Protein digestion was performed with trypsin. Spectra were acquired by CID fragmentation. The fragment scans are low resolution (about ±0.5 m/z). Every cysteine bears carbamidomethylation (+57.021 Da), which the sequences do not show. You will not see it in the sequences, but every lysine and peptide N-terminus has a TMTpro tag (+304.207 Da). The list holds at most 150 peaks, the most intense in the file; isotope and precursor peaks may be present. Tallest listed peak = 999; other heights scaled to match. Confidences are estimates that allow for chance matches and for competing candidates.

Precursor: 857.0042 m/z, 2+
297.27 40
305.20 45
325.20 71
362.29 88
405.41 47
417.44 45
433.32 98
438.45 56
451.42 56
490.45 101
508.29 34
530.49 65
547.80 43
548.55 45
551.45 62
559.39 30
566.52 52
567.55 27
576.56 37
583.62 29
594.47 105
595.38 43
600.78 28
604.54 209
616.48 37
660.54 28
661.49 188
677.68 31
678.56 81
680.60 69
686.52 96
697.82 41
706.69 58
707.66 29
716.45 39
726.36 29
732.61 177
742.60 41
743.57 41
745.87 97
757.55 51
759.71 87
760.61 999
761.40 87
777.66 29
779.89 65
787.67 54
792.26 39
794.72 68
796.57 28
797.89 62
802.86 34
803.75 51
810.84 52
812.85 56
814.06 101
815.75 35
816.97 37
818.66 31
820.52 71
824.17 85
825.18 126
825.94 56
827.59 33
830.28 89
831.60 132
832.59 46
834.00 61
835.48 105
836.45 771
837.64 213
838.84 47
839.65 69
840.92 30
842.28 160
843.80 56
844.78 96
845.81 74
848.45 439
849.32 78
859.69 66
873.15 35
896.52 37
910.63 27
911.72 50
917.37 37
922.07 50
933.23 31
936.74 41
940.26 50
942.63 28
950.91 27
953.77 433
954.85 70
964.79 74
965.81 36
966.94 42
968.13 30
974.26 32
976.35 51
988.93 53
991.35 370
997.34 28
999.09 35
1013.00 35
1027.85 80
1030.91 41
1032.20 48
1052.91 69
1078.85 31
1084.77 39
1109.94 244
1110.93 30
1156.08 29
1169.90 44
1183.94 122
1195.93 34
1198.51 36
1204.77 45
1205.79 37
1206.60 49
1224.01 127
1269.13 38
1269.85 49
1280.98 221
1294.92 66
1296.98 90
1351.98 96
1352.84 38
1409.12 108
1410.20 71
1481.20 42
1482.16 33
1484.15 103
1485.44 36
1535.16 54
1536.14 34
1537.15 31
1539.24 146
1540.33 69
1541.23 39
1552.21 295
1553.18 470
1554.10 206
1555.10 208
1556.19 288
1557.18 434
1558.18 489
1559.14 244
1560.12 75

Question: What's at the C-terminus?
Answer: R (arginine).

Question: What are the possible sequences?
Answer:
- GAGNGVVPAGVILER (prob. 99%)

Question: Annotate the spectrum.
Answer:
a2: 405.41
y3: 417.44
b3: 490.45
y4: 530.49
a4: 576.56
b4: 604.54
b5: 661.49
y6: 686.52
a6: 732.61
b6-H2O: 742.60
b6-NH3: 743.57
b6: 760.61
precursor-H2O^2+: 848.45
b7: 859.69
y9-NH3: 936.74
y9: 953.77
y9 isotope: 954.85
b9: 1027.85
y10: 1052.91
b10: 1084.77
y11: 1109.94
y11 isotope: 1110.93
b11: 1183.94
y12: 1224.01
y13: 1280.98
b12: 1296.98
y14: 1351.98
y14 isotope: 1352.84
b14: 1539.24
b14 isotope: 1540.33

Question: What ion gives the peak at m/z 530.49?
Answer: m/z 530.49 corresponds to y4, i.e. the last 4 residues (ILER), charge 1+.

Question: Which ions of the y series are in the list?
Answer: y3, y4, y6, y9, y10, y11, y12, y13 and y14.